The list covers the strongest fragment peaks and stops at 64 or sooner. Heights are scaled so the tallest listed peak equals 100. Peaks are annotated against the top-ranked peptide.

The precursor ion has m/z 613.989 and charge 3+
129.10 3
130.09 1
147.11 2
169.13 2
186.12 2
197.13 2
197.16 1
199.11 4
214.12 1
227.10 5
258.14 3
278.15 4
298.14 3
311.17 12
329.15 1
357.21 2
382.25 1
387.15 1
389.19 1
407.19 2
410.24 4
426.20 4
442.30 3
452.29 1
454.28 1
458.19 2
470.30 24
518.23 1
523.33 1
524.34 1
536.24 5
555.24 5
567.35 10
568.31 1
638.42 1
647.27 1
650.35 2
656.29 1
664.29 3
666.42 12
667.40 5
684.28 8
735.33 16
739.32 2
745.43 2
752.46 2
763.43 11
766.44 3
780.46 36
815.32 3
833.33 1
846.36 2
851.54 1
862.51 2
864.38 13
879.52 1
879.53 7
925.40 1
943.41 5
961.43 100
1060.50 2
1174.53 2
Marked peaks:
147.11  y1 +K
278.15  y2 +M
407.19  y3 +E
536.24  y4 +E
664.29  y5 +Q
735.33  y6 +A
864.38  y7 +E
961.43  y8 +P
1060.50  y9 +V
1174.53  y10 +N
258.14  b2 +KE
357.21  b3 +V
470.30  b4 +I
567.35  b5 +P
666.42  b6 +V
780.46  b7 +N
879.53  b8 +V
129.10  y1-H2O
130.09  y1-NH3
389.19  y3-H2O
518.23  y4-H2O
647.27  y5-NH3
846.36  y7-H2O
943.41  y8-H2O
452.29  b4-H2O
763.43  b7-NH3
862.51  b8-NH3
442.30  a4
638.42  a6
752.46  a7
851.54  a8
169.13  internal-PV-CO
186.12  internal-VN-CO
197.13  internal-PV
199.11  internal-PE-CO
214.12  internal-VN
227.10  internal-PE
298.14  internal-PEA
311.17  internal-PVN
329.15  internal-EAQ
387.15  internal-QEE
410.24  internal-PVNV
426.20  internal-PEAQ
458.19  internal-EAQE
555.24  internal-PEAQE
684.28  internal-PEAQEE
Suggested sequence: KEVIPVNVPEAQEEMK
ID confidence: 99%
Runners-up: none found
Modified residues: none; Explained intensity: 92%; Backbone bonds with an ion: 14 of 15; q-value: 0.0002; Order taken from the database: K1-E2

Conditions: Protease used: trypsin. The mass spectrometer was Orbitrap Fusion Lumos.